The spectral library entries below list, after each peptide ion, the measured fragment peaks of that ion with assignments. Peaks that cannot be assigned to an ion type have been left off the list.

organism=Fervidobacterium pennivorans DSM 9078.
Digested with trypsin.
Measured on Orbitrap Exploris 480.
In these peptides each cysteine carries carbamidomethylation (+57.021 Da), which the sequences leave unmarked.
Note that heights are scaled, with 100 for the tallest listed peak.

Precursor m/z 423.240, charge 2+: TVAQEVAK
- 173.128  100% [a2]
- 645.355  49% [y6]
- 129.102  19% [y1-H2O]
- 329.145  16% [internal AQE]
- 201.123  16% [b2]
- 200.103  10% [internal AQ]
- 147.113  9% [y1]
- 218.150  7% [y2]
- 317.218  6% [y3]
- 446.261  5% [y4]
- 574.317  5% [y5]
- 130.086  4% [y1-NH3]
- 744.421  3% [y7]
- 556.314  3% [y5-H2O]
- 557.293  3% [y5-NH3]
- 171.112  2% [internal VA]
- 200.138  2% [y2-H2O]
- 258.110  2% [internal QE]
- 143.118  2% [internal VA-CO]
- 357.177  1% [internal QEV]
- 183.113  1% [b2-H2O]
- 400.221  1% [b4]
- 300.157  1% [internal EVA]
- 229.119  1% [internal EV]
Chance of being right: 0.99

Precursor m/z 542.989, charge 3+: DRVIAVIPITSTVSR
- 654.392  100% [b6]
- 860.483  92% [y8]
- 650.346  69% [y6]
- 767.477  61% [b7]
- 555.326  39% [b5]
- 626.398  30% [a6]
- 763.433  24% [y7]
- 739.486  21% [a7]
- 175.119  21% [y1]
- 549.302  19% [y5]
- 430.748  13% [y8++]
Chance of being right: 0.99

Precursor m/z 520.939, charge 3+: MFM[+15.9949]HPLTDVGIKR
- 120.081  100% [imm F]
- 998.601  33% [y9]
- 473.319  27% [y4]
- 175.119  19% [y1]
- 286.697  18% [y5++]
- 251.123  17% [a2]
- 788.463  16% [y7]
- 572.390  13% [y5]
- 499.802  12% [y9++]
- 715.377  11% [y12++]
- 687.420  9% [y6]
- 884.510  8% [y8-NH3]
- 568.335  8% [y10++]
- 559.328  7% [y10-H2O++]
- 237.163  6% [y4++]
- 901.557  6% [y8]
- 279.115  5% [b2]
- 200.140  5% [y3-NH3++]
- 303.214  5% [y2]
- 683.383  4% [y12-CH4SO++]
Chance of being right: 0.95

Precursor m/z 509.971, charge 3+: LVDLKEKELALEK
- 129.102  100% [y1-H2O]
- 185.165  94% [a2]
- 658.377  49% [y11++]
- 147.113  34% [y1]
- 707.911  28% [y12++]
- 959.541  26% [y8]
- 600.864  22% [y10++]
- 130.086  20% [y1-NH3]
- 544.322  20% [y9++]
- 258.145  20% [y2-H2O]
- 213.160  17% [b2]
- 830.497  16% [y7]
- 201.123  15% [internal DL-CO]
- 276.155  15% [y2]
- 460.277  11% [y4]
- 702.403  10% [y6]
- 1087.636  9% [y9]
- 389.239  9% [y3]
- 941.528  8% [y8-H2O]
- 573.362  8% [y5]
- 328.187  7% [b3]
- 649.866  6% [y11-NH3++]
- 242.186  6% [internal LK]
- 486.257  6% [internal DLKE]
- 812.486  6% [y7-H2O]
- 215.102  5% [internal VD]
- 699.404  5% [y12-NH3++]
- 684.396  5% [y6-H2O]
- 185.129  5% [internal LA]
- 229.118  5% [internal DL]
- 649.374  4% [y11-H2O++]
- 813.478  4% [y7-NH3]
- 157.133  4% [internal LA-CO]
- 371.229  4% [y3-H2O]
- 535.808  3% [y9-NH3++]
- 187.108  3% [internal VD-CO]
- 1139.663  3% [b10]
- 698.905  3% [y12-H2O++]
- 243.134  2% [internal EL]
- 215.139  2% [internal EL-CO]
- 314.171  2% [internal ELA]
- 357.214  2% [internal DLK]
- 955.547  2% [b8]
Chance of being right: 0.99